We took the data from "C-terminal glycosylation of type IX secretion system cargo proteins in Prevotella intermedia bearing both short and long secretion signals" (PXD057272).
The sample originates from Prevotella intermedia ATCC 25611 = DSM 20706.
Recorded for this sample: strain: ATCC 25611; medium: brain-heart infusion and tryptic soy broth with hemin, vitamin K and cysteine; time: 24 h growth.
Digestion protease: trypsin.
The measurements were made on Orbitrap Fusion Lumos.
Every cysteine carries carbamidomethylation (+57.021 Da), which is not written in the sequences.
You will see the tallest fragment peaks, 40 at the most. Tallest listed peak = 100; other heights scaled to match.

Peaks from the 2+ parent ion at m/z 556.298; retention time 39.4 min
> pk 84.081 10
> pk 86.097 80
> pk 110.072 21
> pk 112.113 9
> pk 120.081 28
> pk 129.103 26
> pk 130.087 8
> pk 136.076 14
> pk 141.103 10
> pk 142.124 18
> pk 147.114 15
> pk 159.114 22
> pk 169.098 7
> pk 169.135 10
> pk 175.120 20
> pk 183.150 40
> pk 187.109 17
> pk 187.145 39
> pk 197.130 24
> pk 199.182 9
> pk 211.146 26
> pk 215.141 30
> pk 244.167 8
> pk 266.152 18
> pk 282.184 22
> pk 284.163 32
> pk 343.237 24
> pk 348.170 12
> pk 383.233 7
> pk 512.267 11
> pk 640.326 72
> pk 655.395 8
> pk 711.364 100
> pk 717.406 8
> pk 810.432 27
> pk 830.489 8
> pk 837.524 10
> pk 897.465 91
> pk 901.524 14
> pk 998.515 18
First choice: LTSVAGAFW(kyn)R (strong)
PTMs: oxidation to kynurenine on W9 | Intensity explained: 65% | Backbone bonds with an ion: 7 of 9 | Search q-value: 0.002 | Protein's organism: Prevotella intermedia
Assignments:
> pk 84.081 10 <none>
> pk 86.097 80 <immonium L/I>
> pk 110.072 21 <none>
> pk 112.113 9 <none>
> pk 120.081 28 <immonium F>
> pk 129.103 26 <none>
> pk 130.087 8 <none>
> pk 136.076 14 <none>
> pk 141.103 10 <none>
> pk 142.124 18 <none>
> pk 147.114 15 <none>
> pk 159.114 22 <int. SV-CO>
> pk 169.098 7 <int. SV-H2O>
> pk 169.135 10 <none>
> pk 175.120 20 <y1>
> pk 183.150 40 <none>
> pk 187.109 17 <int. SV>
> pk 187.145 39 <a2>
> pk 197.130 24 <b2-H2O>
> pk 199.182 9 <none>
> pk 211.146 26 <none>
> pk 215.141 30 <b2>
> pk 244.167 8 <none>
> pk 266.152 18 <none>
> pk 282.184 22 <none>
> pk 284.163 32 <b3-H2O>
> pk 343.237 24 <none>
> pk 348.170 12 <y2-NH3>
> pk 383.233 7 <b4-H2O>
> pk 512.267 11 <y3>
> pk 640.326 72 <y5>
> pk 655.395 8 <none>
> pk 711.364 100 <y6>
> pk 717.406 8 <none>
> pk 810.432 27 <y7>
> pk 830.489 8 <none>
> pk 837.524 10 <none>
> pk 897.465 91 <y8>
> pk 901.524 14 <none>
> pk 998.515 18 <y9>